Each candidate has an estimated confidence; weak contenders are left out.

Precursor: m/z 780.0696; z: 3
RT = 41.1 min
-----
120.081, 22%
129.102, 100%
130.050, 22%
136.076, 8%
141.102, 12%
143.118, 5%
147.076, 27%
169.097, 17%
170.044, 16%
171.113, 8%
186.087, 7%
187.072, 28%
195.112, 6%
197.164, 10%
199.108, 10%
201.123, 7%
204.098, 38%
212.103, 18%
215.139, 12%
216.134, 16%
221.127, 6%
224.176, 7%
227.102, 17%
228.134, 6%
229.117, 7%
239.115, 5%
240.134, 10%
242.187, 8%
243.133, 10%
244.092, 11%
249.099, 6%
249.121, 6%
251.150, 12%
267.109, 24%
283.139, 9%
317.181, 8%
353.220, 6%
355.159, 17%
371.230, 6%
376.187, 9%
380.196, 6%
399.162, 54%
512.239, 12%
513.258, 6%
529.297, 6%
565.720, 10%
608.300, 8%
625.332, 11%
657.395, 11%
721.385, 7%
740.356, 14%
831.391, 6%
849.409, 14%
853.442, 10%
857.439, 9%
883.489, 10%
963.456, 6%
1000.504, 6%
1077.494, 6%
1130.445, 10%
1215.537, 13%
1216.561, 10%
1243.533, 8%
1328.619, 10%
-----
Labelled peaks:
ion	m/z
y3	399.162
F immonium	120.081
internal PAAD	355.159
y6	740.356
b6	657.395
y5	625.332
y2-H2O	244.092
b8	883.489
internal PAA	240.134
y7	853.442
internal FLD	376.187
b16++	857.439
b2	242.187
y5-NH3	608.300
b2-H2O	224.176
b3	371.230
internal LHE	380.196
b5	529.297
y8	1000.504
b3-H2O	353.220
Peptide: KLEASKPEPAADTFLDLLHEN
Estimated probability: 0.99
PTMs: none
Chemical formula: C104H164N26O35
Backbone bonds with an ion: 10 of 20
Protein match: 60S ribosomal protein (AA0117_g3753, A0A177DWF9)
Measured neutral mass: 2337.187 Da
Stretches of unproven order: K1-L2, A4-S5, P7-E8, P9-T13, H19-N21

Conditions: Experimental condition: organism: Alternaria alternata; material: resting conidia. Proteolysis: trypsin. Tandem mass spectra were obtained on Q Exactive.